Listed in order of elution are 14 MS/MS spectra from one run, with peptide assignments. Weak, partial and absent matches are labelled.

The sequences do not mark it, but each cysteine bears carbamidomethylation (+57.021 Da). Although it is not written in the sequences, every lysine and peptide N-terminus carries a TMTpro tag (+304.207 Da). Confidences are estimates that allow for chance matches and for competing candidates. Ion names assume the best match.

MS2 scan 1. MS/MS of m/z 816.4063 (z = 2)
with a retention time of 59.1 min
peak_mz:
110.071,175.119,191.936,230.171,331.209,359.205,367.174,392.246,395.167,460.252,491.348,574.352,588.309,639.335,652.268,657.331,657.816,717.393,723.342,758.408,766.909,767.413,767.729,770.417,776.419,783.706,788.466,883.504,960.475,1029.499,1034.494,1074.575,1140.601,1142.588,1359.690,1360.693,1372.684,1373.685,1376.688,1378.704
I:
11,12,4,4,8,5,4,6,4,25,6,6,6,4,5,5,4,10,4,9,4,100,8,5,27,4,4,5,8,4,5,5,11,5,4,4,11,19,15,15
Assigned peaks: 175.119 y1, 331.209 y3, 392.246 b1, 460.252 y4, 574.352 b3-H3PO4, 767.413 precursor-H3PO4++, 960.475 y9, 1029.499 y10-H3PO4, 1074.575 b8-H3PO4, 1142.588 y11-H3PO4
Possible peptides:
1) SLS[Phospho]GTQVDEGVR, secure, 98%
Bonds covered: 5 of 11
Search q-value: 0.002
Cleavage: one end was not made by the enzyme

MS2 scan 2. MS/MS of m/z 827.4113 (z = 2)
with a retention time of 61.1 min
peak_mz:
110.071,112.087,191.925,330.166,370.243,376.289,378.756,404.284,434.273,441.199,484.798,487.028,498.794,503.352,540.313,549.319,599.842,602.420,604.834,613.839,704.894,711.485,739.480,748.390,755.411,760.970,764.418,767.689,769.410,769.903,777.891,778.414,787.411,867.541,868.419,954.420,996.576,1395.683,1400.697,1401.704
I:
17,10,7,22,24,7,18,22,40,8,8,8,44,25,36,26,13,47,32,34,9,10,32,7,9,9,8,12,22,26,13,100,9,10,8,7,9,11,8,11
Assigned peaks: 110.071 Imm-H, 330.166 y3-H3PO4, 376.289 a1, 404.284 b1, 434.273 b5++, 498.794 b6++, 503.352 b2, 540.313 b7-H2O++, 549.319 b7++, 602.420 b3, 604.834 b8-H2O++, 613.839 b8++, 704.894 b10-H3PO4++, 711.485 a4, 739.480 b4, 778.414 precursor-H3PO4++, 867.541 b5, 954.420 y8-H3PO4, 996.576 b6
Possible peptides:
1) VVVHQETEIS[Phospho]E, probable, 90%
2) VVVHQET[Phospho]EISE, outside chance, 10%
Bonds covered: 8 of 10
Cleavage: one end was not made by the enzyme

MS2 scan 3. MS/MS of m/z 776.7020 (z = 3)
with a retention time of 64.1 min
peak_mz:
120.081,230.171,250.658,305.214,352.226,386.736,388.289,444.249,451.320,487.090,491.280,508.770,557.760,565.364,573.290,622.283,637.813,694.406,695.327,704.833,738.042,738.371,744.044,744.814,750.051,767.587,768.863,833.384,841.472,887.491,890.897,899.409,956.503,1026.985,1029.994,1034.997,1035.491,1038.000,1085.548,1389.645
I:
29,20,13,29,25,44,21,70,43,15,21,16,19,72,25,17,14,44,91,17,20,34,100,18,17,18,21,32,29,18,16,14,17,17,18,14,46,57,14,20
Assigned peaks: 120.081 Imm-F, 305.214 whole tag, 352.226 b3++, 386.736 b4-H3PO4++, 444.249 b5-H3PO4++, 451.320 y1, 508.770 b6-H3PO4++, 557.760 b6++, 565.364 y2, 573.290 b7-H3PO4++, 622.283 b7++, 637.813 b8-H3PO4++, 694.406 y3, 695.327 b9-H3PO4++, 744.044 precursor-H3PO4+++, 768.863 b10-H3PO4++, 833.384 b11-H3PO4++, 841.472 y4, 887.491 b5-H3PO4, 956.503 y5, 1085.548 y6, 1389.645 b9-H3PO4
Possible peptides:
1) RIES[Phospho]DEEEDFENK, secure, 99%
Bonds covered: 8 of 12
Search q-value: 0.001
Cleavage: one end was not made by the enzyme

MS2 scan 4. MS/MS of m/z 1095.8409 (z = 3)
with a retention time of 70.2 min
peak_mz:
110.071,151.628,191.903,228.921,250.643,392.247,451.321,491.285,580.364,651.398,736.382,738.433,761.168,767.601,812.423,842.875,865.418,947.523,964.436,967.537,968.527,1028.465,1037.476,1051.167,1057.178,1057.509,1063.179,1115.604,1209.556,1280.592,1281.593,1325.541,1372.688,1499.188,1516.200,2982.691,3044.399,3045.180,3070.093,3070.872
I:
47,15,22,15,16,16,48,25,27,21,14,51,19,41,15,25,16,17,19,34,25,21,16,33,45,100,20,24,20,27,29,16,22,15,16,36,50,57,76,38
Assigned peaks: 110.071 Imm-H, 392.247 b1, 451.321 y1, 580.364 y2, 651.398 y3, 736.382 b4, 738.433 y4, 865.418 b5, 968.527 y6, 1063.179 precursor-H3PO4+++, 1115.604 y7, 1209.556 b8, 1280.592 b9, 1281.593 b9 isotope, 1372.688 y9
Possible peptides:
1) SQSEEQSEAS[Phospho]SEHLEQFTQ[Deamidated]SAEK, favoured, 75%
2) SQSEEQSEAS[Phospho]SEHLEQ[Deamidated]FTQSAEK, outside chance, 10%

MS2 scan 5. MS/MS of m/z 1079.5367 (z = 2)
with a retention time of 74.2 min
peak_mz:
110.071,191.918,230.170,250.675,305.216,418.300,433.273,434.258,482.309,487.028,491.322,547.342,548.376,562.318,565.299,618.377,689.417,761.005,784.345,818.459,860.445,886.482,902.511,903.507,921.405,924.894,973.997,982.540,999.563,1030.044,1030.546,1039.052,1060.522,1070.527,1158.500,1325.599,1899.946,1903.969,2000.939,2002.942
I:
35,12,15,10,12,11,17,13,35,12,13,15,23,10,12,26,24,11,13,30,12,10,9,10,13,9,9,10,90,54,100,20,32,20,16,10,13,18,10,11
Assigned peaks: 305.216 whole tag, 433.273 b1, 482.309 y4, 562.318 b2, 860.445 b5-H3PO4, 902.511 y8, 903.507 y8 isotope, 982.540 y9-NH3, 999.563 y9, 1030.044 precursor-H3PO4++, 1030.546 precursor-H3PO4++ isotope, 1060.522 b7-H3PO4, 1070.527 precursor-NH3++, 1158.500 b7
Possible peptides:
1) QETQS[Phospho]AEPPPPEPPRI isolated at M+1, uncertain, 60%
2) QET[Phospho]QSAEPPPPEPPRI isolated at M+1, outside chance, 30%

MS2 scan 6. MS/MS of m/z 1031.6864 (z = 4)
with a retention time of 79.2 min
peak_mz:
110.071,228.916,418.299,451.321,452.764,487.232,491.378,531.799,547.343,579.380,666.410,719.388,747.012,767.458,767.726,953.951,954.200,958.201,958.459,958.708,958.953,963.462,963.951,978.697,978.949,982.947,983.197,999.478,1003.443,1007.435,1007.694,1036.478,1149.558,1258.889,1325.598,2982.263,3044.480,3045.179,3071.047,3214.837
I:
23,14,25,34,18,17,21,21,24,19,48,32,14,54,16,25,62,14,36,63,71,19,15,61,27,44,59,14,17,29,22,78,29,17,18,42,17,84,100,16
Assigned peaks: 110.071 Imm-H, 418.299 b1, 451.321 y1, 452.764 y5++, 531.799 y7++, 547.343 b2, 579.380 y2, 666.410 y3, 719.388 b4, 767.458 y4, 1036.478 b7, 1149.558 b8
Possible peptides:
1) LEGDSDDLLEDS[Phospho]DSEEHS[Phospho]RS[Phospho]DSVTGHTSQK, outside chance, 10%
2) LEGDSDDLLEDSDS[Phospho]EEHS[Phospho]RS[Phospho]DSVTGHTSQK, outside chance, 10%
3) LEGDSDDLLEDS[Phospho]DS[Phospho]EEHSRS[Phospho]DSVTGHTSQK, outside chance, 10%
4) LEGDSDDLLEDS[Phospho]DS[Phospho]EEHS[Phospho]RSDSVTGHTSQK, outside chance, 10%

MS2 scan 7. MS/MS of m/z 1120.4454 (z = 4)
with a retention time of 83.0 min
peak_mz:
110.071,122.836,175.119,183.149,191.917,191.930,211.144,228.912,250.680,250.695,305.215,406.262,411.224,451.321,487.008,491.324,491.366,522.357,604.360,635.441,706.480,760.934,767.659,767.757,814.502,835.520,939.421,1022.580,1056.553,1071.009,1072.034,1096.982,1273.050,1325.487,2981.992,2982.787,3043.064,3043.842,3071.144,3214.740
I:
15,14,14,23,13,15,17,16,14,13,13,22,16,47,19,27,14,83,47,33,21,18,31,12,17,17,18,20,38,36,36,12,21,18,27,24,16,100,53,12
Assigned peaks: 110.071 Imm-H, 175.119 y1, 305.215 whole tag, 406.262 b1, 604.360 b3, 814.502 b5, 939.421 y13++, 1096.982 y16++
Possible peptides:
1) TPTPLM[Oxidation]ANDS[Phospho]T[Phospho]ET[Phospho]S[Phospho]EAGEEEEDHEGDSENKER, outside chance, 35%
2) TPTPLM[Oxidation]ANDS[Phospho]T[Phospho]ETS[Phospho]EAGEEEEDHEGDS[Phospho]ENKER, outside chance, 5%
3) TPTPLM[Oxidation]ANDS[Phospho]TET[Phospho]S[Phospho]EAGEEEEDHEGDS[Phospho]ENKER, outside chance, 5%

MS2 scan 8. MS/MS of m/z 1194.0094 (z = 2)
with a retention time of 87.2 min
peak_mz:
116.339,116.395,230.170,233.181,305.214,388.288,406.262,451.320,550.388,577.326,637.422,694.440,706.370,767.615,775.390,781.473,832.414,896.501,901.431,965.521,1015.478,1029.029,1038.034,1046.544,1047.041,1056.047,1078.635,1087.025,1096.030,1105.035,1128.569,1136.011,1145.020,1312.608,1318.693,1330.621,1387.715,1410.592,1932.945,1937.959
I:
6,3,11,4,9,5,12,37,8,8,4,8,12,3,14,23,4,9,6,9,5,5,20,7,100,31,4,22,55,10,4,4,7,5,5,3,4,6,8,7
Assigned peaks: 305.214 whole tag, 406.262 b1, 451.320 y1, 550.388 y2, 577.326 b3, 637.422 y3, 694.440 y4, 706.370 b4, 775.390 b5-H3PO4, 781.473 y5, 832.414 b6-H3PO4, 896.501 y6, 965.521 y7-H3PO4, 1145.020 precursor-H3PO4++
Possible peptides:
1) TGNES[Phospho]GS[Phospho]NLS[Phospho]DSGSVK, secure, 98%
Bonds covered: 9 of 15
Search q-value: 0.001

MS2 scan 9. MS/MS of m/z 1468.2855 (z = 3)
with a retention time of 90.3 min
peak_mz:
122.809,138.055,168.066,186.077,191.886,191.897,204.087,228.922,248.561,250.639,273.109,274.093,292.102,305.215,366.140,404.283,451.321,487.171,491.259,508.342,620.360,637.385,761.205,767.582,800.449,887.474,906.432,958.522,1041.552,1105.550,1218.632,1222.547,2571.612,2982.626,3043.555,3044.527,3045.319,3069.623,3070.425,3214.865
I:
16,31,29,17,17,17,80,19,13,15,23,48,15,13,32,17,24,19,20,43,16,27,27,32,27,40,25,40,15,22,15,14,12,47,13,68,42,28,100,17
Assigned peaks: 305.215 whole tag, 404.283 b1, 451.321 y1, 508.342 y2, 620.360 b3, 637.385 y3, 800.449 y4, 887.474 y5, 906.432 b6-H3PO4, 958.522 y6, 1041.552 y7-CH4SO, 1105.550 y7, 1218.632 y8
Possible peptides:
1) VTDCGS[Phospho]PEDSGPQDEPSYCNSEDSGQLM[Oxidation]ASYEGK isolated at M+2, uncertain, 45%
2) VTDCGS[Phospho]PEDSGPQDEPSYCN[Deamidated]SEDSGQLM[Oxidation]ASYEGK isolated at M+1, outside chance, 25%
3) VTDCGS[Phospho]PEDSGPQDEPSYCNSEDSGQ[Deamidated]LM[Oxidation]ASYEGK isolated at M+1, outside chance, 5%

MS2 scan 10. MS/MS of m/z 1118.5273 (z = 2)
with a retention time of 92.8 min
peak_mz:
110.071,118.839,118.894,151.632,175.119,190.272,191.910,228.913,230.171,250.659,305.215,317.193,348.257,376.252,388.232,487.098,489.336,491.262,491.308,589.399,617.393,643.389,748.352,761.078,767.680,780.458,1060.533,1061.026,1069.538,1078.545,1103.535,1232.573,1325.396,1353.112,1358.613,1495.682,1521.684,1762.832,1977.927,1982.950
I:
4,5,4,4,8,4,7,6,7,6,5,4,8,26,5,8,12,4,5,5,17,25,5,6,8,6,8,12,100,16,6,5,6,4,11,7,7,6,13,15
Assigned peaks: 175.119 y1, 305.215 whole tag, 317.193 y3, 348.257 a1, 376.252 b1, 388.232 y4, 489.336 b2, 589.399 a3, 617.393 b3, 643.389 y7, 780.458 b4, 1069.538 precursor-H3PO4++, 1103.535 y11, 1232.573 y12, 1358.613 y14-H3PO4, 1495.682 b11-H3PO4, 1521.684 y15-H3PO4, 1762.832 y17-H3PO4
Possible peptides:
1) ALQYGS[Phospho]ESEEDAALAAAR, secure, 99%
Bonds covered: 10 of 17
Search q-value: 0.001
Cleavage: one end was not made by the enzyme

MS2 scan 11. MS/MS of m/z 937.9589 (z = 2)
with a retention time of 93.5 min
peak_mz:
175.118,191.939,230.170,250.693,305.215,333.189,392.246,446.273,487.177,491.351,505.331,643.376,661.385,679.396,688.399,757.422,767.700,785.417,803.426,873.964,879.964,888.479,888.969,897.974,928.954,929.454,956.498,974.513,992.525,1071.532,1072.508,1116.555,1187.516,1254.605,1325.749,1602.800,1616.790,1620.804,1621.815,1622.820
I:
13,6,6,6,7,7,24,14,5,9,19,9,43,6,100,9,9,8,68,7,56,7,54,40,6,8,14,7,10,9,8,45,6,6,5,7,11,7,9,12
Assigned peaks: 175.118 y1, 305.215 whole tag, 333.189 y3, 392.246 b1, 446.273 y4, 505.331 b2, 661.385 b4-H2O, 679.396 b4, 688.399 y6, 785.417 y7-H2O, 803.426 y7, 888.969 precursor-H3PO4++, 928.954 precursor-H2O++, 929.454 precursor-H2O++ isotope, 974.513 b7-H3PO4, 1187.516 b8
Possible peptides:
1) SLSSPT[Phospho]DN[Deamidated]LELSAR, probable, 90%
Bonds covered: 8 of 13

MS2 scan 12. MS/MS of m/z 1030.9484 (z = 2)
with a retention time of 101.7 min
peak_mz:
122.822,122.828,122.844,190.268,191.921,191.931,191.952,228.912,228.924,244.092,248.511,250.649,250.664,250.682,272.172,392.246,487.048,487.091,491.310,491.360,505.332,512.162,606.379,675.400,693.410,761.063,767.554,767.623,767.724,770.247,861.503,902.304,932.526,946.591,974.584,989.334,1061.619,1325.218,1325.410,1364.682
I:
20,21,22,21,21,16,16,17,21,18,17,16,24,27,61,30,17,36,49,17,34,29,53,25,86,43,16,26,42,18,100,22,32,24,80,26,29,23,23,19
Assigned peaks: 244.092 y2-H2O, 392.246 b1, 505.332 b2, 606.379 b3, 675.400 b4-H2O, 693.410 b4, 861.503 b6, 902.304 y8-H3PO4, 946.591 a7, 974.584 b7, 989.334 y9-H3PO4, 1061.619 b8
Possible peptides:
1) SLTSPAISPDDS[Phospho]DEEN, probable, 90%
Bonds covered: 7 of 15
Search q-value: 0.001
Cleavage: one end was not made by the enzyme

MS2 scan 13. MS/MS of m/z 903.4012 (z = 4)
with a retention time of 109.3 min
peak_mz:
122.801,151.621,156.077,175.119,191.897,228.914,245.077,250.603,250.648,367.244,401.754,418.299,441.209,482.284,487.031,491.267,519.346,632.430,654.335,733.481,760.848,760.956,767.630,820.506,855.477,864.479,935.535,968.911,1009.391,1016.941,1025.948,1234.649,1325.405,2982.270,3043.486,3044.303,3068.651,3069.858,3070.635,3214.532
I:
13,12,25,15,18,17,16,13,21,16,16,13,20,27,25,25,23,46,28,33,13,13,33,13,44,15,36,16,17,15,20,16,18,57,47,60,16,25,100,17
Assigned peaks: 175.119 y1, 418.299 b1, 482.284 y4, 519.346 b2, 632.430 b3, 654.335 y6, 733.481 b4, 820.506 b5, 935.535 b6, 1234.649 b9-H3PO4
Possible peptides:
1) LTLTSDES[Phospho]TLIEDGNGRS[Phospho]DGSLDDGDGIHR isolated at M+1, outside chance, 20%
2) LTLTSDES[Phospho]TLIEDGNGRSDGS[Phospho]LDDGDGIHR isolated at M+1, outside chance, 20%
3) LTLTSDESTLIEDGNGRS[Phospho]DGS[Phospho]LDDGDGIHR isolated at M+1, outside chance, 20%
4) LTLTSDEST[Phospho]LIEDGNGRS[Phospho]DGSLDDGDGIHR isolated at M+1, outside chance, 10%

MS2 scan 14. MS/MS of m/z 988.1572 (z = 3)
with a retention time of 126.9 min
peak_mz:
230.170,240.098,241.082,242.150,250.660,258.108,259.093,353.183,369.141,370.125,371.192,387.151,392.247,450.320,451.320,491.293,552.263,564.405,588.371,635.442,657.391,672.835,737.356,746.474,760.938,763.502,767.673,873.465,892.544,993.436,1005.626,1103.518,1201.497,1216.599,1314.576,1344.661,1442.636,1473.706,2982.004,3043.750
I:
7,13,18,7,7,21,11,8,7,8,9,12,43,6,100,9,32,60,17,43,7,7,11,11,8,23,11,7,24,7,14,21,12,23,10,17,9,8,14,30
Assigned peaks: 240.098 internal QE-H2O, 241.082 internal EE-H2O, 242.150 internal LQ, 258.108 internal QE, 259.093 internal EE, 353.183 internal LQE-H2O, 369.141 internal QEE-H2O, 371.192 internal LQE, 387.151 internal QEE, 392.247 b1, 451.320 y1, 564.405 y2, 588.371 b3, 635.442 y3, 657.391 b4-H3PO4, 737.356 b4-H2O, 746.474 y4-NH3, 763.502 y4, 873.465 b6-H3PO4, 892.544 y5, 1005.626 y6, 1103.518 b8-H3PO4, 1201.497 b8, 1216.599 b9-H3PO4, 1314.576 b9, 1344.661 b10-H3PO4, 1442.636 b10, 1473.706 b11-H3PO4
Possible peptides:
1) SPVS[Phospho]SEDDLQEEEQLEQAIK, favoured, 65%
2) SPVSS[Phospho]EDDLQEEEQLEQAIK, outside chance, 35%

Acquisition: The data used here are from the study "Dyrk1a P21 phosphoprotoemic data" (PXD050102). Taxon: Mus musculus. The study characterises knock-in mice carrying a human autism-linked Dyrk1a frameshift mutation (I48K) and tests whether early chronic lithium treatment rescues their phenotypes. Whole-brain phospho-proteomes were compared between wild-type and mutant mice, vehicle- or lithium-treated, at postnatal day 21. Only two fraction runs are deposited, so each run likely holds several conditions. The sample: material: whole brain; time: postnatal day 21; extract: phosphopeptide immunoaffinity enrichment. For digestion, trypsin was used. These are HCD spectra acquired on Orbitrap Fusion.